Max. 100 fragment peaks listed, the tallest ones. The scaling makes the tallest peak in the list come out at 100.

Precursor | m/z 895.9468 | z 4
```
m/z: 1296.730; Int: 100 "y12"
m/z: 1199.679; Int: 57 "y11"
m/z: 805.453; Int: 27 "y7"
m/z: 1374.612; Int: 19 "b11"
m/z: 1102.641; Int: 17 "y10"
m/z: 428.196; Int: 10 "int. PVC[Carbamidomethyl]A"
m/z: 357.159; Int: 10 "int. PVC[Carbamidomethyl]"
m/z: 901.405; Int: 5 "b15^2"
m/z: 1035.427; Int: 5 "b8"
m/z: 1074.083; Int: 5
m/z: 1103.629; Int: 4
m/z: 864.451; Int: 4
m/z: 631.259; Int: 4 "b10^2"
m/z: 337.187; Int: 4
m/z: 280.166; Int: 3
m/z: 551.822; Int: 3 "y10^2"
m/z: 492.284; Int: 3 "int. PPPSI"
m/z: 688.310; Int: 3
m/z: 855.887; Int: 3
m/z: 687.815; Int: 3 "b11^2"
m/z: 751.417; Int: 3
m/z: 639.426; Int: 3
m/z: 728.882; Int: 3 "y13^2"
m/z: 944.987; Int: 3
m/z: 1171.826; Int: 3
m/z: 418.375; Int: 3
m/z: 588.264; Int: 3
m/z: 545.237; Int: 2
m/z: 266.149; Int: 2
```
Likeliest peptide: C[Carbamidomethyl]TEEGK[Carbamidomethyl]WSPELPVC[Carbamidomethyl]APIIC[Carbamidomethyl]PPPSIPTFATLR
Certainty: 0.10
Other possibilities: C[Carbamidomethyl]TE[Carbamidomethyl]EGKWSPELPVC[Carbamidomethyl]APIIC[Carbamidomethyl]PPPSIPTFATLR 0.10; C[Carbamidomethyl]TEE[Carbamidomethyl]GKWSPELPVC[Carbamidomethyl]APIIC[Carbamidomethyl]PPPSIPTFATLR 0.10; [Carbamidomethyl]-C[Carbamidomethyl]TEEGKWSPELPVC[Carbamidomethyl]APIIC[Carbamidomethyl]PPPSIPTFATLR 0.05
The peaks do not settle the modification site.

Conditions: organism=Homo sapiens. The sample: material: cerebrospinal fluid. Proteins were proteolysed with trypsin. The mass spectrometer was Q Exactive. These are deconvoluted peaks, so an ion of higher charge, the precursor included, can appear at its 1+ m/z.